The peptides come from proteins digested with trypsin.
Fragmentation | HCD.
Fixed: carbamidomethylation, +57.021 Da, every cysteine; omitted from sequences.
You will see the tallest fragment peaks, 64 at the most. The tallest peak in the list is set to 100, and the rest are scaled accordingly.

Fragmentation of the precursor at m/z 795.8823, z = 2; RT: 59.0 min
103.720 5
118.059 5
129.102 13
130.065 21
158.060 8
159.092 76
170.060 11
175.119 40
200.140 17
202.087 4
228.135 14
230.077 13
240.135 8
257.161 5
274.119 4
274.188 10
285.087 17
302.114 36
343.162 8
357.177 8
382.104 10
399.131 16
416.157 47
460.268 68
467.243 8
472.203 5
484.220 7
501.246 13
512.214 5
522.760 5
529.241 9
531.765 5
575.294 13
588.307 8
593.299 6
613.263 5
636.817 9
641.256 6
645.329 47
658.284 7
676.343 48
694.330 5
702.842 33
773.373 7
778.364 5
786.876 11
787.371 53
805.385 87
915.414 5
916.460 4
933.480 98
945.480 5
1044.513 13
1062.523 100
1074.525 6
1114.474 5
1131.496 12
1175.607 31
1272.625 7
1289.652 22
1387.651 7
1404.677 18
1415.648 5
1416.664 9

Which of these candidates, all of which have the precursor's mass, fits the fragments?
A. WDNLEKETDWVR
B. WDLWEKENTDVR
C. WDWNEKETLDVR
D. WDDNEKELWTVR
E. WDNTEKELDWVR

Answer A: WDNLEKETDWVR.

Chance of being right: 99%
Peak assignments: 175.119: y1, 274.188: y2, 460.268: y3, 575.294: y4, 676.343: y5, 805.385: y6, 933.480: y7, 467.243: y7++, 1062.523: y8, 531.765: y8++, 1175.607: y9, 588.307: y9++, 1289.652: y10, 645.329: y10++, 1404.677: y11, 702.842: y11++, 302.114: b2, 416.157: b3, 529.241: b4, 658.284: b5, 915.414: b7, 1131.496: b9, 257.161: y2-NH3, 916.460: y7-NH3, 1044.513: y8-H2O, 522.760: y8-H2O++, 1272.625: y10-NH3, 636.817: y10-NH3++, 1387.651: y11-NH3, 694.330: y11-NH3++, 399.131: b3-NH3, 512.214: b4-NH3, 641.256: b5-NH3, 1114.474: b9-NH3, 274.119: a2, 501.246: a4, 786.876: parent-H2O++, 787.371: parent-NH3++, 200.140: int(NL-CO), 228.135: int(NL), 230.077: int(DN), 343.162: int(DNL), 357.177: int(NLE), 472.203: int(DNLE), 159.092: imm W